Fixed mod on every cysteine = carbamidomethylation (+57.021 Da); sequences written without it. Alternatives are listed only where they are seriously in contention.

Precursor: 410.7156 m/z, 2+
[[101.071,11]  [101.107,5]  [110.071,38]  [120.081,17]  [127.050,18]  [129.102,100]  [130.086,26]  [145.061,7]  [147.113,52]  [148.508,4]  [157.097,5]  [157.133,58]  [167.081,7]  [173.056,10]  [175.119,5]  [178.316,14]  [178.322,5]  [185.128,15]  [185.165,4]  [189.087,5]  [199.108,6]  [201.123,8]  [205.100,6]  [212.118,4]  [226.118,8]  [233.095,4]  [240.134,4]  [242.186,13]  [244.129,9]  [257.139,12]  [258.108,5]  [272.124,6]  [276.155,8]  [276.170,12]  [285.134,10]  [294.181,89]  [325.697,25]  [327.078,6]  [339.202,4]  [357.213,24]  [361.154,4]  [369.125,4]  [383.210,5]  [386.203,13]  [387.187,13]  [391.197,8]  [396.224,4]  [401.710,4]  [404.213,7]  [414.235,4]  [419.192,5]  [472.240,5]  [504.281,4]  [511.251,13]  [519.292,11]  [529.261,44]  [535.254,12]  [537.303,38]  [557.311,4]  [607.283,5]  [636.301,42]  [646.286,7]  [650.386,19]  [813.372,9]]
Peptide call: ALTMQEK (firm)
Modifications: none; Formula: C34H61N9O12S; Error: +0.7 ppm; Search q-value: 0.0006; Neutral mass: 819.417 Da
Interpreted peaks: 147.113 [y1], 276.155 [y2], 404.213 [y3], 535.254 [y4], 636.301 [y5], 185.128 [b2], 129.102 [y1-H2O], 130.086 [y1-NH3], 386.203 [y3-H2O], 387.187 [y3-NH3], 157.133 [a2], 401.710 [precursor-H2O++], 361.154 [TMQ internal], 101.071 [imm(Q)], 101.107 [imm(K)]

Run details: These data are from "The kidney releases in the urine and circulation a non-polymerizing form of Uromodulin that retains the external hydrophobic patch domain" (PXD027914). The sample: organism: Homo sapiens; method: Orbitrap Fusion Lumos, trypsin digest, EThcD. For digestion, trypsin was used. How were the ions fragmented? By HCD.